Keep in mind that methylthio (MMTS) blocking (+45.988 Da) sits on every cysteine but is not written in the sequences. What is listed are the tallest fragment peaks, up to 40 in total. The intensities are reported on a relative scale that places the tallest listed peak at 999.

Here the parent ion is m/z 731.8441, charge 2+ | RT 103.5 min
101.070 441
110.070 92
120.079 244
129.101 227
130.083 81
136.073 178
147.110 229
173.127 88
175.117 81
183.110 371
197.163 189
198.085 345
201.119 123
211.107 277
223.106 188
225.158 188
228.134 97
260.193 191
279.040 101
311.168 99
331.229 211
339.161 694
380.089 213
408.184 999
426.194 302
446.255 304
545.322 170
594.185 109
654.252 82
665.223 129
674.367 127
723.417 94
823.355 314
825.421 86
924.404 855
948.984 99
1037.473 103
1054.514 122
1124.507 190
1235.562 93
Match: (pyro)-QVQSLTCEVDALK - 0.99
PTMs: cyclisation to pyroglutamate on the N-terminus
Precursor error: -7.3 ppm
Explained intensity: 72%
Bond coverage: 11 of 12
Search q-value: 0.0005
Protein's organism: Mus musculus
Observed mass: 1461.674 Da
Marked peaks: 408.18 (b4-H2O) | 924.40 (y8) | 339.16 (b3) | 101.07 (imm Q) | 183.11 (a2) | 823.36 (y7) | 446.26 (y4) | 426.19 (b4) | 211.11 (b2) | 147.11 (y1) | 129.10 (y1-H2O) | 380.09 (int TCE) | 331.23 (y3) | 260.19 (y2) | 1124.51 (y10) | 545.32 (y5) | 674.37 (y6) | 201.12 (int SL) | 311.17 (a3) | 1235.56 (y11-NH3) | 173.13 (int SL-CO) | 130.08 (y1-NH3)

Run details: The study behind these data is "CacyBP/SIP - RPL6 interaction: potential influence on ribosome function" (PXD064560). Taxon: Mus musculus. The study asks whether CacyBP/SIP interacts with ribosomal proteins and affects ribosome function. FLAG-tagged CacyBP/SIP, or empty FLAG vector as control, was expressed in mouse neuroblastoma NB2a cells, immunoprecipitated with anti-FLAG resin, and co-purifying proteins were identified by mass spectrometry. Recorded for this sample: strain: NB2a neuroblastoma cell line; material: cell lysate. The enzyme used for digestion was trypsin.